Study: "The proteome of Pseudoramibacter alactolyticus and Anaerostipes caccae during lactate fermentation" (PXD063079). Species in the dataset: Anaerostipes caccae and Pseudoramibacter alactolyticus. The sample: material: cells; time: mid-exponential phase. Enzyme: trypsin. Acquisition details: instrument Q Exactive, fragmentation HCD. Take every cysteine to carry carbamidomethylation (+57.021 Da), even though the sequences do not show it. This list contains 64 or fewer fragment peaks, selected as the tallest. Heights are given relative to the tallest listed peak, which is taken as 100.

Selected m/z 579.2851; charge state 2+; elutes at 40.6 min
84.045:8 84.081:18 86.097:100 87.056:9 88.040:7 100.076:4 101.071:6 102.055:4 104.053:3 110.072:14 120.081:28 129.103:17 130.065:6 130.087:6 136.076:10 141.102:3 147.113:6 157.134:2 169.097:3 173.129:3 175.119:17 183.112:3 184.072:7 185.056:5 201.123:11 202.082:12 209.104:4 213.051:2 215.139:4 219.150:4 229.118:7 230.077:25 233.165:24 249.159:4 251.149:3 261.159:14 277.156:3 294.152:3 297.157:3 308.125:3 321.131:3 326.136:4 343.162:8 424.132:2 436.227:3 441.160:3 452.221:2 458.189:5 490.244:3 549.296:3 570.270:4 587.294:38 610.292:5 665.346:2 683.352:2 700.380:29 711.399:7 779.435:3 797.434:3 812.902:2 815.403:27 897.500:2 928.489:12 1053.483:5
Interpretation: NDLDLPWER (confidence 0.99)
Modified residues: none | Chemical formula: C51H76N14O17 | Calculated mass: 1156.5513 Da | Precursor error: +3.8 ppm | Explained intensity: 57% | Bond coverage: 6 of 8 | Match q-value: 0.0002 | From protein: S-adenosylmethionine synthase (metK, B0MHW8) | Protein positions: 386-394 | Neutral mass: 1156.556 Da | Order not fixed by the main ion series: N1-D2, W7-E8
Fragment annotation:
* 175.119 = y1
* 490.244 = y3
* 587.294 = y4
* 294.152 = y4++
* 700.380 = y5
* 815.403 = y6
* 928.489 = y7
* 230.077 = b2
* 343.162 = b3
* 458.189 = b4
* 683.352 = y5-NH3
* 213.051 = b2-NH3
* 326.136 = b3-NH3
* 441.160 = b4-NH3
* 87.056 = a1
* 202.082 = a2
* 201.123 = DL-CO internal
* 229.118 = DL internal
* 84.045 = imm. E-H2O
* 86.097 = imm. L/I
* 88.040 = imm. D
* 102.055 = imm. E